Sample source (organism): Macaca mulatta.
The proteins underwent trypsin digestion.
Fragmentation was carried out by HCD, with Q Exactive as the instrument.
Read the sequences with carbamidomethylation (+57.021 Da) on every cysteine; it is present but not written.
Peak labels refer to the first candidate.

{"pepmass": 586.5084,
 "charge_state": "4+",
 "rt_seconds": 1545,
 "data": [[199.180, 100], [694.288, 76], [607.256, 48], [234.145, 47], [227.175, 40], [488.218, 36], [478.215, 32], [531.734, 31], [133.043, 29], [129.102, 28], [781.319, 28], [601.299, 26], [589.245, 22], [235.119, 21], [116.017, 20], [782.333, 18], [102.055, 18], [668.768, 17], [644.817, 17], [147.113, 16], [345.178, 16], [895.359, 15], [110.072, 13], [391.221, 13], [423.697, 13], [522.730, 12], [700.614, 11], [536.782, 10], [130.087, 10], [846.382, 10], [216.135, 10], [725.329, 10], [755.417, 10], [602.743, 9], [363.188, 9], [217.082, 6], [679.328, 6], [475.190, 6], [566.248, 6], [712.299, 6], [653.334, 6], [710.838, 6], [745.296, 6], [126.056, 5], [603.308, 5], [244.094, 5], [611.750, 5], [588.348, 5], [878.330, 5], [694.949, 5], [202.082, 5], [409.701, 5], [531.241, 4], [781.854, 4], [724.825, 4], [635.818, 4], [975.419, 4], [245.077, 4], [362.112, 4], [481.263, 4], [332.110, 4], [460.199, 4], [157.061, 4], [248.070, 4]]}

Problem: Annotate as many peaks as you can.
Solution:
147.113,y1 +K
234.145,y2 +S
363.188,y3 +E
478.215,y4 +D
607.256,y5 +E
694.288,y6 +S
781.319,y7 +S
895.359,y8 +N
227.175,b2 +IL
536.782,b9++
601.299,b10++ +E
644.817,b11++ +S
724.825,b12++ +C
781.854,b13++ +N
129.102,y1-H2O
130.087,y1-NH3
216.135,y2-H2O
345.178,y3-H2O
460.199,y4-H2O
589.245,y5-H2O
878.330,y8-NH3
635.818,b11-H2O++
199.180,a2
202.082,internal NS
217.082,internal ES
235.119,internal PH
244.094,internal NE
245.077,internal ED
248.070,internal SC
332.110,internal SED
362.112,internal SCN
391.221,internal PHR
102.055,immonium E
110.072,immonium H
133.043,immonium C(cam)

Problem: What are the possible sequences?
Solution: {"ILPHRPDNEESCNSSEDESK": "very strong"}

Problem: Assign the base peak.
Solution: The m/z 199.180 peak is a2, meaning the first 2 residues (IL), charge 1+, minus CO.

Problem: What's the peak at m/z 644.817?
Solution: The identity of the m/z 644.817 peak is b11++: the first 11 residues (ILPHRPDNEES), charge 2+.